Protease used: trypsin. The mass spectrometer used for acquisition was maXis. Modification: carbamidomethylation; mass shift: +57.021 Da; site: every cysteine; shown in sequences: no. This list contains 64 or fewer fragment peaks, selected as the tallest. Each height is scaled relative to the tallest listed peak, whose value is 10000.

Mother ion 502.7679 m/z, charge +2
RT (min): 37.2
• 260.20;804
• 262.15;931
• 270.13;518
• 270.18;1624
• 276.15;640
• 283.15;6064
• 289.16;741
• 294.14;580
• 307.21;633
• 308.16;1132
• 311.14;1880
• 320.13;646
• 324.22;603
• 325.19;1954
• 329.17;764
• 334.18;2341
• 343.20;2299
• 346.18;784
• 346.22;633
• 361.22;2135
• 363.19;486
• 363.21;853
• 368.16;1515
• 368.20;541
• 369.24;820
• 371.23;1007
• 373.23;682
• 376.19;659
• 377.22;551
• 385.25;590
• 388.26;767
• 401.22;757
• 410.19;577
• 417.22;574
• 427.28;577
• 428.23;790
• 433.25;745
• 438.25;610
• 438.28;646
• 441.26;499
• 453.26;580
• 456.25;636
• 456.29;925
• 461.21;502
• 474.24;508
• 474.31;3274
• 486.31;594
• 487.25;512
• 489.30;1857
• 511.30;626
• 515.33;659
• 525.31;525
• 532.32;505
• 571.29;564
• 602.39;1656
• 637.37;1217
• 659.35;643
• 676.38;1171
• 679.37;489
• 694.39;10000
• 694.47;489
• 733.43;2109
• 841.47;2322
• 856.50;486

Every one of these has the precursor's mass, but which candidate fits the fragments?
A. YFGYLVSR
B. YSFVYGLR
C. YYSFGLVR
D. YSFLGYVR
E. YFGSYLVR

Answer: A
A count of matched b and y ions gives 8 for A, 1 for B, 1 for C, 1 for D and 5 for E.

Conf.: almost certain, 99%
Peak identities: 262.15 y2, 283.15 a2, 311.14 b2, 334.18 GYL internal, 361.22 y3, 368.16 b3, 433.25 GYLV internal, 456.29 y4-H2O, 474.31 y4, 637.37 y5, 676.38 y6-H2O, 694.39 y6, 841.47 y7